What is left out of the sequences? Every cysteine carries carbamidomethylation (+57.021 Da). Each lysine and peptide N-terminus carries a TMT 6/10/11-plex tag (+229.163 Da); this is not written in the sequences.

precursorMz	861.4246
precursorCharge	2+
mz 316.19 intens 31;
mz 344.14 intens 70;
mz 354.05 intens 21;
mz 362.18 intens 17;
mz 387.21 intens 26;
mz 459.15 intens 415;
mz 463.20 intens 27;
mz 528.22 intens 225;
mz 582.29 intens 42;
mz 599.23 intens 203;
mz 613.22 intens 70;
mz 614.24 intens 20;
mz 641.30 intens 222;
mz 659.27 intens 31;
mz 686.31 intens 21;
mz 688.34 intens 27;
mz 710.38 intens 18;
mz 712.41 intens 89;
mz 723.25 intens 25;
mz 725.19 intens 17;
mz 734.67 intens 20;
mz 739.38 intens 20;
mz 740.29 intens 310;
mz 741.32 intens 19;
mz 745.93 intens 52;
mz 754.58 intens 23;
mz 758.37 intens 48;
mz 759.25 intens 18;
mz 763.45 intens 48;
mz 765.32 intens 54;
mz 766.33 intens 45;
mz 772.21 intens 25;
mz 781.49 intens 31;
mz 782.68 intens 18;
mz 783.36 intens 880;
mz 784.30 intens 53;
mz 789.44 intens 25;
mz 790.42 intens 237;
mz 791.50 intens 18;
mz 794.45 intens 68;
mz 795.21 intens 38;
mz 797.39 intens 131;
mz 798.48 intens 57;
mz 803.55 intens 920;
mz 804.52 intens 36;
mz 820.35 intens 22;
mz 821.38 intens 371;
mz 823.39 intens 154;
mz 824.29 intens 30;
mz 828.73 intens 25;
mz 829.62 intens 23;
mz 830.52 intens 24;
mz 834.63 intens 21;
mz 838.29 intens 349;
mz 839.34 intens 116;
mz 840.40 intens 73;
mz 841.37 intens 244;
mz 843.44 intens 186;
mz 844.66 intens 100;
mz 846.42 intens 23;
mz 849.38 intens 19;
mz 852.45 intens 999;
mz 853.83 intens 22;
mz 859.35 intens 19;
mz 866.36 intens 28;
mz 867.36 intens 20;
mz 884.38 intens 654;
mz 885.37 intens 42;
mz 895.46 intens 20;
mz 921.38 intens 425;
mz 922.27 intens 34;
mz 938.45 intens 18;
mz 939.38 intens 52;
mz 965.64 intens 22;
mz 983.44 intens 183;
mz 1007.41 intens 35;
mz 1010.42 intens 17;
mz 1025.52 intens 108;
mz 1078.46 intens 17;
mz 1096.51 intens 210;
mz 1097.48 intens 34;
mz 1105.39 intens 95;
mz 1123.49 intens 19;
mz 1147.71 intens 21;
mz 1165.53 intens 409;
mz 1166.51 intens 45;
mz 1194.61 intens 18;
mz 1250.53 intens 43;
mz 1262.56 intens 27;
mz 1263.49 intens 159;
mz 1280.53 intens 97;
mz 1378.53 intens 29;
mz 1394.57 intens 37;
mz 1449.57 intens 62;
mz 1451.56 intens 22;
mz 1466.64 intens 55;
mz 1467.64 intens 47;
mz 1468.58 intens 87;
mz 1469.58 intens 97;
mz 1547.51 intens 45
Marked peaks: 599.23 -> y5; 686.31 -> y6; 783.36 -> y7; 884.38 -> y8; 983.44 -> y9; 1096.51 -> y10; 1263.49 -> y11; 344.14 -> b1; 459.15 -> b2; 838.29 -> b5; 939.38 -> b6; 1123.49 -> b8; 1547.51 -> b12; 582.29 -> y5-NH3; 765.32 -> y7-H2O; 866.36 -> y8-H2O; 1165.53 -> y11-H3PO4; 1280.53 -> y12-H3PO4; 528.22 -> b3-H3PO4; 641.30 -> b4-H3PO4; 740.29 -> b5-H3PO4; 820.35 -> b5-H2O; 821.38 -> b5-NH3; 841.37 -> b6-H3PO4; 921.38 -> b6-H2O; 938.45 -> b7-H3PO4; 1025.52 -> b8-H3PO4; 1105.39 -> b8-H2O; 1250.53 -> b10-H3PO4; 1449.57 -> b12-H3PO4; 316.19 -> a1; 852.45 -> prec-H2O^2; 741.32 -> b5-H3PO4 13C; 784.30 -> y7 13C; 839.34 -> b5 13C; 885.37 -> y8 13C; 1097.48 -> y10 13C; 1166.51 -> y11-H3PO4 13C
Candidates:
  NDS(+79.97)LVTPSPQQAR [firm, 99%]
Modified residues: phosphorylation on S3; Calculated monoisotopic mass: 1720.8348 Da; Matched intensity: 67%; Order taken from the database: P9-A12

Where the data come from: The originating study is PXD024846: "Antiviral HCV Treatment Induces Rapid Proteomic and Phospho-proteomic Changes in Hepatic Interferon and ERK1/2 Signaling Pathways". The sample analysed here came from Homo sapiens. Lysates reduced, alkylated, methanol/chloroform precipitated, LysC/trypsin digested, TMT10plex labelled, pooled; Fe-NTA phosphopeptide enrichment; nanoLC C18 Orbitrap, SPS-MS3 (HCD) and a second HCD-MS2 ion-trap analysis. Sample details: material: liver biopsy; clinical group: chronic hepatitis C virus infection; treatment: before and after direct-acting antiviral therapy mixed in TMT plex. Which instrument? Orbitrap Fusion. Low-resolution MS/MS; allow 0.5 m/z on fragment masses.